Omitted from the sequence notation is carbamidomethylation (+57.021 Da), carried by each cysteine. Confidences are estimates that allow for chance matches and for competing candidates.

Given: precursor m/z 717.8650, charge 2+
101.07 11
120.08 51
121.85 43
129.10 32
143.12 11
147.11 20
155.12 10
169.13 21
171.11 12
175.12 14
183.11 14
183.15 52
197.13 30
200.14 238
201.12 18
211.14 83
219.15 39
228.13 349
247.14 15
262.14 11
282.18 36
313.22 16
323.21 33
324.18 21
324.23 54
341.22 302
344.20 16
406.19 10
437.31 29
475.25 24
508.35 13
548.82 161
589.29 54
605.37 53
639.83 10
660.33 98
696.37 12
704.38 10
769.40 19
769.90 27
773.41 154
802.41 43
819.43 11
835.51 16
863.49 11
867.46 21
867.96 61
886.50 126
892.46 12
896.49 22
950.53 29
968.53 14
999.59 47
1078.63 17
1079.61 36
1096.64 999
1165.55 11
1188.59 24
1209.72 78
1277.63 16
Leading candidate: unidentified
Observed mass: 1433.715 Da

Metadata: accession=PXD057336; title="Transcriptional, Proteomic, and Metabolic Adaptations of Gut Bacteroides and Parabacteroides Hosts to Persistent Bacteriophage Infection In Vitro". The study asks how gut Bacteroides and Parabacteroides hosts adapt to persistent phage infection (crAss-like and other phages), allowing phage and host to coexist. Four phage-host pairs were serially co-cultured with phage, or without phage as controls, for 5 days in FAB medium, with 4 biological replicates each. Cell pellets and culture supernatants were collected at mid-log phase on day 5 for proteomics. Protease used: trypsin. Setup: Orbitrap Exploris 480, HCD.